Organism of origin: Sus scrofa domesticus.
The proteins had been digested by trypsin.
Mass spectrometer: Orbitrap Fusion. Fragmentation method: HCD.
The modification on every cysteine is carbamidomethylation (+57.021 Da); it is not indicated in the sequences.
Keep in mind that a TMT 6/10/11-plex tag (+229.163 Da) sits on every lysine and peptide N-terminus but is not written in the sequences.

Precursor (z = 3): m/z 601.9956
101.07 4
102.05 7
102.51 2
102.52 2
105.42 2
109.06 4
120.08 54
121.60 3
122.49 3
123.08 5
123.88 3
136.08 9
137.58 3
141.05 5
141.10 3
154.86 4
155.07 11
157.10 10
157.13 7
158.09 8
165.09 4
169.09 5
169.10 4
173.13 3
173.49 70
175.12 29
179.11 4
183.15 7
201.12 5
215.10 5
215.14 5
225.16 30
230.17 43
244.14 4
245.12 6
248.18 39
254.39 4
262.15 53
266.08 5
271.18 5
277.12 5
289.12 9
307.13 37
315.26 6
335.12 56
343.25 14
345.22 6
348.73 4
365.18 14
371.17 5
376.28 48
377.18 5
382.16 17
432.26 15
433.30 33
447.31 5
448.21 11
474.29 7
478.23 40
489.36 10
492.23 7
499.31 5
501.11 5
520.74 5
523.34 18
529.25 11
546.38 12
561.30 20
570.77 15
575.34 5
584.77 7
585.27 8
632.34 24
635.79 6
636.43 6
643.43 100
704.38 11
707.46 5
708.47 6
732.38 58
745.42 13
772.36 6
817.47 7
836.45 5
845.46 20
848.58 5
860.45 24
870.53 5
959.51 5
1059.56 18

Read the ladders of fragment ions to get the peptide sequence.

Charge 3+ and m/z 601.9956 put the neutral mass of the precursor at 1802.965 Da.

Here is the y series, read from the C-terminus and starting from water plus a proton (19.018):
y1 175.12: +156.10 = R
y3 345.22: +170.10 = possibly A + V, or G + L/I (order not shown)
y4 432.26: +87.04 = S
y5 561.30: +129.04 = E
y6 632.34: +71.04 = A
y7 745.42: +113.08 = L/I
y8 860.45: +115.03 = D
y9 959.51: +99.06 = V
The last y ion falls 844.46 short of MH+, which corresponds to an unresolved gap

Take a proton (1.007) as the start and read the b series from the N-terminus:
b1 343.25: +342.24 = L/I with the terminal +229.16
b2 474.29: +131.04 = M
b4 732.38: +258.09 = possibly E + E
b5 845.46: +113.08 = L/I
b7 1059.56: +214.10 = possibly D + V (order not shown)

What the steps support is LM{258.09}LVDLAES{170.10}R; they leave the rest open. L stands for leucine or isoleucine, which have the same mass.

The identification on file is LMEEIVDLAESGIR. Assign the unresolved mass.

258.09: EE, 258.085 by calculation
170.10: GI, 170.106 by calculation
The whole peptide comes to 1802.965 Da, against 1802.965 measured.

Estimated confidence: very strong, 99%
Assigned peaks:
imm E 102.05
y1-NH3 158.09
y1 175.12
cleaved tag 230.17
y2-NH3 271.18
a1 315.26
b1 343.25
y3 345.22
y4 432.26
b2 474.29
y5 561.30
a3 575.34
y6 632.34
a4 704.38
b4 732.38
y7 745.42
a5 817.47
b5 845.46
y8 860.45
y9 959.51
b7 1059.56